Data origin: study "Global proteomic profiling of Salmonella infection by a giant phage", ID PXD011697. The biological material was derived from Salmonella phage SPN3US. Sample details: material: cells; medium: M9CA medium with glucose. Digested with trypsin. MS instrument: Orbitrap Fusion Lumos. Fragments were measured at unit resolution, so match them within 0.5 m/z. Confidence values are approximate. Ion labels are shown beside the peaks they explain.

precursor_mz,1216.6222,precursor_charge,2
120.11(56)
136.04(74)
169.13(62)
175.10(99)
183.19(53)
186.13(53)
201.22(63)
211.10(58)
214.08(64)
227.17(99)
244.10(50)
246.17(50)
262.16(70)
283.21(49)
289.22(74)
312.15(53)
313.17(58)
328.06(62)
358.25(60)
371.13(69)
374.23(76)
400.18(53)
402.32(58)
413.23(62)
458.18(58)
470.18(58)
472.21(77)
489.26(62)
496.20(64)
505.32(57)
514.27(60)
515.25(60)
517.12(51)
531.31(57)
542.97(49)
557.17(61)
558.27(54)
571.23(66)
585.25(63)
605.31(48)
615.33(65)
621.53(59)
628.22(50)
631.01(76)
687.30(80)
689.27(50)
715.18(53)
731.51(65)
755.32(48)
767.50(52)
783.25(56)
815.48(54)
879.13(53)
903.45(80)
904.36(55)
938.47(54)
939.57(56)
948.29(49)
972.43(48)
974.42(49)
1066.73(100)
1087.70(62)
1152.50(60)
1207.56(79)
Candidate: no reliable match
Neutral mass: 2431.230 Da